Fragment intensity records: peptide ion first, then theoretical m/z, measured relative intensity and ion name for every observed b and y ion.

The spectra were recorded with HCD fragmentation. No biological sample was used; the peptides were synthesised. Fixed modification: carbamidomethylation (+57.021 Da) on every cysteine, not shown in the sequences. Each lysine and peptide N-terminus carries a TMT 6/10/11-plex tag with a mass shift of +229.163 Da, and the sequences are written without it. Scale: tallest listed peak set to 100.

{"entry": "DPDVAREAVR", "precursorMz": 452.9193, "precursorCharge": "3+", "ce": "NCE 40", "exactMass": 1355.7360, "mz": [175.119,274.187,315.688,345.197,351.206,400.741,442.250,458.254,474.267,506.780,542.285,557.277,591.819,630.368,656.345,727.382], "relInt": [56,4,3,67,5,83,19,4,22,79,11,100,2,1,14,4], "label": ["y1","y2","y5++","b1","y6++","y7++","b2","y8++","y4","y9++","b8++","b3","b9++","y5","b4","b5"]}

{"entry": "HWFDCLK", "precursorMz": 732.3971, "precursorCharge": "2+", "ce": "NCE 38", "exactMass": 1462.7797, "mz": [367.229,376.276,489.360,553.308,649.390,700.377,764.417,815.404,911.486,975.434,1088.519,1097.565], "relInt": [96,100,14,27,54,10,22,26,29,5,2,33], "label": ["b1","y1","y2","b2","y3","b3","y4","b4","y5","b5","b6","y6"]}

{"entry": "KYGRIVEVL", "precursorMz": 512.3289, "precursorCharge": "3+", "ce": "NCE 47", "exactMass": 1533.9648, "mz": [132.102,231.170,294.218,375.749,404.260,482.311,538.853,587.428,588.387,652.908,785.488,807.513,948.551], "relInt": [100,47,47,42,95,58,32,16,26,37,11,11,26], "label": ["y1","y2","b1++","b2++","b3++","b4++","b5++","b1","b6++","b7++","y7","b3","y8"]}

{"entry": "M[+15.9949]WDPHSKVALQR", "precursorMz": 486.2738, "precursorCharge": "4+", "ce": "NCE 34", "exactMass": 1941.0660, "mz": [175.119,303.178,377.206,389.910,416.262,422.261,472.316,487.299,515.832,584.362,586.367,632.888,678.312], "relInt": [5,1,2,51,28,76,14,8,100,24,5,5,28], "label": ["y1","y2","b1","y8+++","y3","y9+++","y6++","y4","y7++","y8++","y5","y9++","b3"]}

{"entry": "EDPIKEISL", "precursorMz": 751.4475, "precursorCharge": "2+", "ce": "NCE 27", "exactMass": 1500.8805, "mz": [219.134,359.213,474.240,521.321,585.842,642.384,684.377,685.900,818.518,1028.655,1143.682], "relInt": [1,10,100,9,31,67,3,35,4,53,5], "label": ["y2","b1","b2","b5++","b6++","b7++","b4","b8++","y5","y7","y8"]}

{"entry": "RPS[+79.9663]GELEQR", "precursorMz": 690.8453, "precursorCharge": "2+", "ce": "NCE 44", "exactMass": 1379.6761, "mz": [175.119,303.178,386.271,545.304,731.368], "relInt": [80,100,56,19,13], "label": ["y1","y2","b1","y4","y6"]}